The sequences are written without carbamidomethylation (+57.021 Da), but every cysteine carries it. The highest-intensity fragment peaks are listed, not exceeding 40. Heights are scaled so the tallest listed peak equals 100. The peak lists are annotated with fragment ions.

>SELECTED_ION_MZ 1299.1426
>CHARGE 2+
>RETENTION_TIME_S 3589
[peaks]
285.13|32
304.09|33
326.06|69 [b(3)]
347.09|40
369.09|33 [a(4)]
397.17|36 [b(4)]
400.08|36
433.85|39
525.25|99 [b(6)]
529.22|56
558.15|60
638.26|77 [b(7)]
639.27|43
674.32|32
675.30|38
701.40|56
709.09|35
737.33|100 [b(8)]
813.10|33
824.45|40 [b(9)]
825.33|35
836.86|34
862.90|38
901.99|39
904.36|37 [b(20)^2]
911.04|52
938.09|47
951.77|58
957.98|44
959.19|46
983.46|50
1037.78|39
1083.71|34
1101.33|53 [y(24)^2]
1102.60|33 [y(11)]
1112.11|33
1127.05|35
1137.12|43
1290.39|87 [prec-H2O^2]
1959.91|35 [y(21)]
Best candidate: MGHAGAIVSGGQGGAEDKIAAMEAAGIK
Probability: 90%
Other contenders: none
Mass error: -1.2 ppm
Matched intensity: 38%
Cleavages seen: 8 of 27
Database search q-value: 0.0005
Neutral mass: 2596.271 Da
Stretches of unproven order: M1-H3, G5-A6, G10-D17, K18-A20, A21-K28

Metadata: The study covers Rhizobium sp. Leaf68 and Sphingomonas sp. Leaf257. The digesting enzyme was trypsin. Spectra from Orbitrap Fusion, fragmentation method HCD. The fragment scans are low resolution (about ±0.5 m/z).